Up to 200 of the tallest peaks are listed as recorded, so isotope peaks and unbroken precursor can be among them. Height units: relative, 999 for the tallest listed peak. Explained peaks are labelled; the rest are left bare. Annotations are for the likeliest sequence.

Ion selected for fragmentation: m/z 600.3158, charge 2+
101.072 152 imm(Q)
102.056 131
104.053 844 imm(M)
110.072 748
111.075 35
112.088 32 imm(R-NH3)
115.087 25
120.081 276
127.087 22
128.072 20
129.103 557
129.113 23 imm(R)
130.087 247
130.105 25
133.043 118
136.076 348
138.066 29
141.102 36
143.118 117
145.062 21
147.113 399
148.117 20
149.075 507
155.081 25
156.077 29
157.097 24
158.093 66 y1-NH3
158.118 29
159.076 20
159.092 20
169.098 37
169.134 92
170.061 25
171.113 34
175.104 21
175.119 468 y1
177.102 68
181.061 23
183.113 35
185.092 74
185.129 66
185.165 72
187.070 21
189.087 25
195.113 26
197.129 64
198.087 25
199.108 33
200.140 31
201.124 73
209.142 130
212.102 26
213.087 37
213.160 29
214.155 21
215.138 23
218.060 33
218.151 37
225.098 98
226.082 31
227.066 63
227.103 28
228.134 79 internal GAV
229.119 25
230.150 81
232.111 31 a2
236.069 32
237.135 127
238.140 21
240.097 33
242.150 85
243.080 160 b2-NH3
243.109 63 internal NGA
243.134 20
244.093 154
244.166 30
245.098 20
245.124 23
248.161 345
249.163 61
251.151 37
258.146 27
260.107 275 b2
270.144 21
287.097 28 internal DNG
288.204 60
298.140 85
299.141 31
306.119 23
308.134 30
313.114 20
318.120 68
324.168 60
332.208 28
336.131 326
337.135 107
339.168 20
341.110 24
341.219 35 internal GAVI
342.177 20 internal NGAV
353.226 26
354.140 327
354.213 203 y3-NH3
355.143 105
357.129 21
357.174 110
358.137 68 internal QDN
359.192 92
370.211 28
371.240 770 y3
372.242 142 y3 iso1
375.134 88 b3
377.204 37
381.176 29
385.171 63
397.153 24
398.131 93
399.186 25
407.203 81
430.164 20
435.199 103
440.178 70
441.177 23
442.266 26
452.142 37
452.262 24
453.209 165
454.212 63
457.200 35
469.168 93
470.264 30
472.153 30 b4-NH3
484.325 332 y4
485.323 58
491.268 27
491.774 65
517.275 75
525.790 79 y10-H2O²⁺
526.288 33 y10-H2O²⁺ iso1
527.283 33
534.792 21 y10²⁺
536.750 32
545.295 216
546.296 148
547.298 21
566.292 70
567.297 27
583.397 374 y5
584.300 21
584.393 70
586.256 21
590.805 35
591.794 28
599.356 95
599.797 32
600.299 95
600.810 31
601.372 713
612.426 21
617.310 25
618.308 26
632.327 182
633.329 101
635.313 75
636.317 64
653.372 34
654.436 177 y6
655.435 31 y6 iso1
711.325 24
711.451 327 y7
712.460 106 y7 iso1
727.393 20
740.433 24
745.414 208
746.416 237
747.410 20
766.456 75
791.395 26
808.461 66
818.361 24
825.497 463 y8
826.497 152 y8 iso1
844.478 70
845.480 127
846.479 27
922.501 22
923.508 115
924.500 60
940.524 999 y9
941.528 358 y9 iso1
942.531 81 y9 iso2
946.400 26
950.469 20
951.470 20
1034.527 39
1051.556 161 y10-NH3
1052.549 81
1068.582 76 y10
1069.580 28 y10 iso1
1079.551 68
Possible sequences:
1. MQDNGAVIPVR (confident, 99%)
Modified residues: none; Chemical formula: C50H86N16O16S; Calculated mass: 1198.6128 Da; Mass error: +3.5 ppm; Protein match: S-adenosylmethionine synthase isoform type-1 (MAT1A, Q00266); Protein's organism: Homo sapiens; Neutral mass: 1198.617 Da; Residues whose order the peaks leave open: P9-V10

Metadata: Sample organism: Homo sapiens. Recorded for this sample: material: liver tissue; method: LC-MS/MS, Q Exactive HF. The peptide ions were fragmented by HCD.